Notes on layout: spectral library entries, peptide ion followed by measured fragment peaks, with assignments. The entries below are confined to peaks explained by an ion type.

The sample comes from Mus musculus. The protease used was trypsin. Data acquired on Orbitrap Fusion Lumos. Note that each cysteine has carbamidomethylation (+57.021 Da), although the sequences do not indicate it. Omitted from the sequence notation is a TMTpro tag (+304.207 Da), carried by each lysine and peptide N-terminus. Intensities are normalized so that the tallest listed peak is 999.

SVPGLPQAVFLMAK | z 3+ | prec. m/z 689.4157
MZ=120.0805, intensity=336, id=immonium F
MZ=297.1553, intensity=296, id=int. PQA
MZ=305.2139, intensity=168, id=tag ion
MZ=392.2456, intensity=153, id=b1
MZ=396.2235, intensity=75, id=int. GLPQ
MZ=451.3192, intensity=498, id=y1
MZ=491.3141, intensity=243, id=b2
MZ=505.3296, intensity=273, id=y2-NH3
MZ=522.3562, intensity=284, id=y2
MZ=564.3129, intensity=41, id=int. PGLPQA
MZ=645.3879, intensity=218, id=b4
MZ=653.3962, intensity=240, id=y3
MZ=730.4764, intensity=127, id=a5
MZ=758.4714, intensity=999, id=b5
MZ=766.4803, intensity=105, id=y4
MZ=855.5248, intensity=48, id=b6
MZ=913.5475, intensity=105, id=y5
MZ=983.5826, intensity=107, id=b7
MZ=1054.6198, intensity=330, id=b8
Reliability: almost certain, 99%

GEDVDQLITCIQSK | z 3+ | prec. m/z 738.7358
MZ=197.1280, intensity=34, id=int. IT-H2O
MZ=214.1546, intensity=17, id=int. QL-CO
MZ=215.1022, intensity=41, id=int. DV
MZ=215.1386, intensity=31, id=int. IT
MZ=216.0975, intensity=15, id=int. QS
MZ=234.0901, intensity=19, id=int. TC-CO
MZ=242.1495, intensity=21, id=int. QL
MZ=244.0923, intensity=158, id=int. DQ
MZ=246.1265, intensity=90, id=int. CI-CO
MZ=262.0852, intensity=93, id=int. TC
MZ=274.1215, intensity=25, id=int. CI
MZ=305.2140, intensity=93, id=tag ion
MZ=310.2122, intensity=24, id=int. LIT-H2O
MZ=328.2225, intensity=16, id=int. LIT
MZ=330.1291, intensity=22, id=int. DVD
MZ=343.1606, intensity=15, id=int. VDQ
MZ=357.1586, intensity=22, id=int. ITC-H2O
MZ=362.2353, intensity=27, id=b1
MZ=375.1692, intensity=30, id=int. ITC
MZ=451.3193, intensity=430, id=y1
MZ=491.2776, intensity=91, id=b2
MZ=520.3404, intensity=15, id=y2-H2O
MZ=538.3513, intensity=474, id=y2
MZ=588.2942, intensity=15, id=b3-H2O
MZ=606.3047, intensity=624, id=b3
MZ=648.3992, intensity=91, id=y3-H2O
MZ=649.3834, intensity=160, id=y3-NH3
MZ=666.4097, intensity=351, id=y3
MZ=677.3776, intensity=57, id=a4
MZ=687.3632, intensity=24, id=b4-H2O
MZ=705.3729, intensity=643, id=b4
MZ=779.4933, intensity=129, id=y4
MZ=802.3896, intensity=35, id=b5-H2O
MZ=820.3996, intensity=697, id=b5
MZ=920.4624, intensity=91, id=a6
MZ=930.4480, intensity=40, id=b6-H2O
MZ=939.5231, intensity=90, id=y5
MZ=948.4574, intensity=999, id=b6
MZ=1023.5454, intensity=14, id=y6-NH3
MZ=1033.5470, intensity=71, id=a7
MZ=1040.5704, intensity=155, id=y6
MZ=1044.5157, intensity=21, id=b7-NH3
MZ=1061.5411, intensity=480, id=b7
MZ=1153.6534, intensity=24, id=y7
MZ=1174.6243, intensity=71, id=b8
MZ=1257.6617, intensity=31, id=b9-H2O
MZ=1275.6764, intensity=44, id=b9
Reliability: almost certain, 99%